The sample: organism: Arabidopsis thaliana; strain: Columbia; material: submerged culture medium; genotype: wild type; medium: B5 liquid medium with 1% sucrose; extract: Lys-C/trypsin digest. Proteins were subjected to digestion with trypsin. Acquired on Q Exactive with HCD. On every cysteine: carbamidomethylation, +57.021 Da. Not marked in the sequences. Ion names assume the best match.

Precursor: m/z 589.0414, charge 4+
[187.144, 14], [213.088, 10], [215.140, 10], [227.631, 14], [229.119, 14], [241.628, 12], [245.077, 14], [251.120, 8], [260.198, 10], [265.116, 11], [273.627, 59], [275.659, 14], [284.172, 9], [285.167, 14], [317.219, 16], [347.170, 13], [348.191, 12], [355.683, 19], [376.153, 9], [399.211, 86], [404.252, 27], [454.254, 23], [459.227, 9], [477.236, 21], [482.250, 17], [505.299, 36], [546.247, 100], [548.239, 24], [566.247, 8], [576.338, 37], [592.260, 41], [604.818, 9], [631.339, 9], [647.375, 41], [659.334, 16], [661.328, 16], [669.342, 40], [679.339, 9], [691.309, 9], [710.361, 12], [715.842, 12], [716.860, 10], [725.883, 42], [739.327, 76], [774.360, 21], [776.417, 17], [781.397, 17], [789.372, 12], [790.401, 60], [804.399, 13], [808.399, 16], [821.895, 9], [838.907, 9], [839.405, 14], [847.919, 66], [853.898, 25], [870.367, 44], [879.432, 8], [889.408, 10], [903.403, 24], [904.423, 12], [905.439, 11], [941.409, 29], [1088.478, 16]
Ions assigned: [(260.198, "y2"), (317.219, "y3"), (404.252, "y4"), (505.299, "y5"), (576.338, "y6"), (647.375, "y7"), (776.417, "y8"), (604.818, "y11^2+"), (669.342, "y12^2+"), (725.883, "y13^2+"), (790.401, "y14^2+"), (847.919, "y15^2+"), (285.167, "b2"), (399.211, "b3"), (546.247, "b4"), (273.627, "b4^2+"), (659.334, "b5"), (774.360, "b6"), (903.403, "b7"), (715.842, "b11^2+"), (789.372, "b12^2+"), (853.898, "b13^2+"), (889.408, "b14^2+"), (781.397, "y14-H2O^2+"), (838.907, "y15-H2O^2+"), (839.405, "y15-NH3^2+"), (482.250, "b4-CH4SO"), (265.116, "b4-NH3^2+"), (710.361, "b6-CH4SO"), (631.339, "a5"), (229.119, "internal LD"), (245.077, "internal DE"), (376.153, "internal M[Oxidation]LD")]
Suggested sequence: RQNM[Oxidation]LDEIEREFEAATSGLK - confident, 99%
Modified residues: oxidation on M4 | Formula: C98H161N29O36S | Precursor mass error: -0.6 ppm | Intensity explained: 63% | Cleavages seen: 16 of 19
Likely co-fragmented peptide: ATETYIFAMFDENSK/3 at m/z 589.60, with y3 348.191, y4 477.236, b5 566.247, y5 592.260, y6 739.327, y7 870.367, y8 941.409, y9 1088.478